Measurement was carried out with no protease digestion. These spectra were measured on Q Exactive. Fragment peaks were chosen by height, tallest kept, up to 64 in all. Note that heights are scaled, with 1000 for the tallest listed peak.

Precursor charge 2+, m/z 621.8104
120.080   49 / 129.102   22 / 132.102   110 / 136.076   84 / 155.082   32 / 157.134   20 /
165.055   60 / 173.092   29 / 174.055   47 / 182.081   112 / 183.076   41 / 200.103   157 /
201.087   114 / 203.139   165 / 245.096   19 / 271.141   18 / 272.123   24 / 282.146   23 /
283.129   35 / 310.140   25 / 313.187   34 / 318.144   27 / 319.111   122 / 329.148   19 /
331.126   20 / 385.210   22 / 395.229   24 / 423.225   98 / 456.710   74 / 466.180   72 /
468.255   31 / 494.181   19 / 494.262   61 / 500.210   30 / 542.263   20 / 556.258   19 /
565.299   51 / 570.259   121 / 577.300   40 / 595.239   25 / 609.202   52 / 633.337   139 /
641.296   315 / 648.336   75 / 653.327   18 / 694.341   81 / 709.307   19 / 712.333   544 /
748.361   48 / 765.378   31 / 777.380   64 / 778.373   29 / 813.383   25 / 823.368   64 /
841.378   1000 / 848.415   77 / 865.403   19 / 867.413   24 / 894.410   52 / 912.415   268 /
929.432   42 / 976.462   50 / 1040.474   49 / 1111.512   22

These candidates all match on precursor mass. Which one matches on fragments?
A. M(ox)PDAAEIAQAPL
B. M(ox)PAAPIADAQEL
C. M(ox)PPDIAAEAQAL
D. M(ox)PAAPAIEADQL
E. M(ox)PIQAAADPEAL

M(ox)PPDIAAEAQAL (C).

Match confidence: high
Peak annotations:
- 132.102: y1
- 173.092: int AE-CO
- 183.076: int AE-H2O
- 200.103: int AQ
- 201.087: int AE
- 203.139: y2
- 245.096: b2
- 271.141: int AQA
- 272.123: int AAE
- 310.140: int PPD
- 313.187: y3-H2O
- 329.148: int EAQ
- 385.210: y4-NH3
- 423.225: int PPDI
- 494.262: int PPDIA
- 542.263: a5
- 565.299: int PPDIAA
- 570.259: b5
- 577.300: b6-CH4SO
- 641.296: b6
- 648.336: b7-CH4SO
- 712.333: b7
- 777.380: b8-CH4SO
- 813.383: a8
- 823.368: b8-H2O
- 841.378: b8
- 848.415: b9-CH4SO
- 894.410: b9-H2O
- 912.415: b9
- 1040.474: b10
- 1111.512: b11